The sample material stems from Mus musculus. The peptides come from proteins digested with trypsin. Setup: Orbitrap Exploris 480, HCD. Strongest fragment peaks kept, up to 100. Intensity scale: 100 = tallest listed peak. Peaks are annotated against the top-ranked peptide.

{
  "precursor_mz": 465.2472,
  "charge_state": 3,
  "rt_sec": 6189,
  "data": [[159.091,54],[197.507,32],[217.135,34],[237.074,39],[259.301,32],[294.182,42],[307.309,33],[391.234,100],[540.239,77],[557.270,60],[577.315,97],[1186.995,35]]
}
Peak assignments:
  159.091 imm. W
  294.182 y2
  391.234 y3
  540.239 b5-NH3
  557.270 b5
  577.315 y4
Peptide matches:
  KEANNFLWPFK (confidence 90%)
Mods: none; Elemental formula: C68H96N16O16; Precursor error: +0.5 ppm; Explained intensity: 68%; Bond coverage: 4 of 10; Taxon: Mus musculus; Order not shown by the fragments: K1-N5, F6-L7, F10-K11